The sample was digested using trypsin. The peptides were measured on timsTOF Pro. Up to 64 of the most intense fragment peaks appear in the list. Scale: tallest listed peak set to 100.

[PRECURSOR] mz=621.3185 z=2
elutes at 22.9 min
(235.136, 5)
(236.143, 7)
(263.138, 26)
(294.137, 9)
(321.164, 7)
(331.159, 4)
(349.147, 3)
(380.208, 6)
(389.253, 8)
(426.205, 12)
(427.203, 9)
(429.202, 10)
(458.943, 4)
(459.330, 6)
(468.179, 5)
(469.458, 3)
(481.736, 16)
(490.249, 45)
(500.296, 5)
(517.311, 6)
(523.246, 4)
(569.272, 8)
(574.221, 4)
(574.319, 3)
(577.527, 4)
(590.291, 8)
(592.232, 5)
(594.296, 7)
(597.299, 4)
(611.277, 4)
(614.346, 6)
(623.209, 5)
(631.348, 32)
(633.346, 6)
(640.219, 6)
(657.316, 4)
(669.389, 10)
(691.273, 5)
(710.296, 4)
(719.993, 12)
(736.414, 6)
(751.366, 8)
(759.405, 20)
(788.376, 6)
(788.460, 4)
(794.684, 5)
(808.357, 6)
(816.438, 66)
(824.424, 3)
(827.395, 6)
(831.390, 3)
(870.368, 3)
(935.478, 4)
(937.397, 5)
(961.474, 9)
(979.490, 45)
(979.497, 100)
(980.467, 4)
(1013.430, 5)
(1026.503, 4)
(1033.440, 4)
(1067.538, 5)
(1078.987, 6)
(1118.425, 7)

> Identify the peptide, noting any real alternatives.
YVYGQNQTIR
How sure: secure

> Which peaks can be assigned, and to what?
mz,ion
389.25,y3
517.31,y4
631.35,y5
759.41,y6
380.21,y6^2
816.44,y7
979.50,y8
490.25,y8^2
263.14,b2
426.21,b3
611.28,b5
961.47,y8-H2O
481.74,y8-NH3^2
937.40,b8-NH3
349.15,internal YGQ